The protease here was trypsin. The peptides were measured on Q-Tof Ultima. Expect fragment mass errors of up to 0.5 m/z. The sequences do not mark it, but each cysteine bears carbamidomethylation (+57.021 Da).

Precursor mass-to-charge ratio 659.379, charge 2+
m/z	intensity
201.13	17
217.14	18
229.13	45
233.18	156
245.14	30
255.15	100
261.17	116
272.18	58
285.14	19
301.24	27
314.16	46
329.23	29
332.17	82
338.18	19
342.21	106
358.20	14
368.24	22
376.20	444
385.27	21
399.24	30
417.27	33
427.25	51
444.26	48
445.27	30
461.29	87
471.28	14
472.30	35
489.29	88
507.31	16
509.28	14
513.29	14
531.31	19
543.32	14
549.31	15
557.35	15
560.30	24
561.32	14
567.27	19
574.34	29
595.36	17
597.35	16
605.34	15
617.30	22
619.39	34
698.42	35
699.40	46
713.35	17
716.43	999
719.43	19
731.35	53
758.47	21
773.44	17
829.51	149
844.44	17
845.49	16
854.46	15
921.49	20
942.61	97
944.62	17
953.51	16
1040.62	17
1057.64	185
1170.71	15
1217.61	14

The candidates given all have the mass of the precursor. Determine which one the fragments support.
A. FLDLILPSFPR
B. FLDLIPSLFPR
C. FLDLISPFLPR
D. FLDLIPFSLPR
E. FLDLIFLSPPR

D, peptide FLDLIPFSLPR.

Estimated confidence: 99%
Fragment ions: y2 (272.18), y3 (385.27), y4 (472.30), y5 (619.39), y6 (716.43), y7 (829.51), y8 (942.61), y9 (1057.64), b2 (261.17), b3 (376.20), b4 (489.29), y2-NH3 (255.15), y3-NH3 (368.24), y5-H2O^2 (301.24), y6-H2O (698.42), a2 (233.18), a4 (461.29), a5 (574.34)